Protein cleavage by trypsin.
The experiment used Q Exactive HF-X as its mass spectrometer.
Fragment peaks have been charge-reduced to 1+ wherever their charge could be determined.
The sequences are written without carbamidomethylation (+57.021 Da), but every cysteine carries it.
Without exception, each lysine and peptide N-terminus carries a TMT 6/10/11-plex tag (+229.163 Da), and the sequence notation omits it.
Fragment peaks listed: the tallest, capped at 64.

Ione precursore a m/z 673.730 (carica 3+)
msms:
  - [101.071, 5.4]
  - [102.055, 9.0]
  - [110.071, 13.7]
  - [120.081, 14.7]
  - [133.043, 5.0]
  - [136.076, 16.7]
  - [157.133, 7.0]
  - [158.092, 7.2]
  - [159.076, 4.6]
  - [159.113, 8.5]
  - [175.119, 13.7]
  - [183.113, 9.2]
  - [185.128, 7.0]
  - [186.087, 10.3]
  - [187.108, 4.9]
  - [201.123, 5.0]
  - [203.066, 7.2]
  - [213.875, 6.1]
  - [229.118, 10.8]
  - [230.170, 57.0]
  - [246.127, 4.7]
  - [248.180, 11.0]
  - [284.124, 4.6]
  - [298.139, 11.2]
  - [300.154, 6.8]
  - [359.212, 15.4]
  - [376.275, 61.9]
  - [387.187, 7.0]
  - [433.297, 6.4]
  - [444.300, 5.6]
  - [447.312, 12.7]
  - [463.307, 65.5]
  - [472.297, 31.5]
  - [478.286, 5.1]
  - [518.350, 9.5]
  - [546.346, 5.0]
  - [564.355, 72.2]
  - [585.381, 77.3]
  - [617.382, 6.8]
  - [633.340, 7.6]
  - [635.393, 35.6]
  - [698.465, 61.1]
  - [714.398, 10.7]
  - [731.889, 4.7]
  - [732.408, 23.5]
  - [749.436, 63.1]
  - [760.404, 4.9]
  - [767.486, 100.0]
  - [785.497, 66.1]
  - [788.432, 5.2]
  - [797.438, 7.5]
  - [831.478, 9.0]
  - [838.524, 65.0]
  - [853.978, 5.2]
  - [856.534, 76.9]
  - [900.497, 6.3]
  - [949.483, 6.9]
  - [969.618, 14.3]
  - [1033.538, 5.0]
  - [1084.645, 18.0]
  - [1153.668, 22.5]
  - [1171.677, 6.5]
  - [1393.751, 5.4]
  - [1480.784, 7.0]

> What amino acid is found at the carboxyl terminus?
Lysine, written K.

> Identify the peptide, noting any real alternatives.
ELLLSAIDSVNATSK
ID confidence: 99%
Next best: nothing close

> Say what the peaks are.
mz,ion
767.486,b5-H2O
585.381,b3
856.534,b6
564.355,y3
785.497,b5
463.307,y2
838.524,b6-H2O
749.436,y5
376.275,y1
698.465,b4
230.170,intact tag
635.393,y4
472.297,b2
732.408,y5-NH3
1153.668,b9-H2O
1084.645,b8
359.212,b1
969.618,b7
229.118,internal-ID
186.087,internal-NA
183.113,internal-LS-H2O
102.055,imm. E
831.478,y6-NH3
159.113,internal-SV-CO
203.066,internal-DS
158.092,internal-NA-CO
387.187,internal-SAID
157.133,internal-AI-CO
185.128,internal-AI
617.382,y4-H2O
300.154,internal-AID
1171.677,b9
444.300,a2
201.123,internal-LS
1033.538,y8-NH3
546.346,y3-H2O
187.108,internal-SV
159.076,internal-SA

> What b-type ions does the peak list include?
b1, b2, b3, b4, b5, b6, b7, b8 and b9.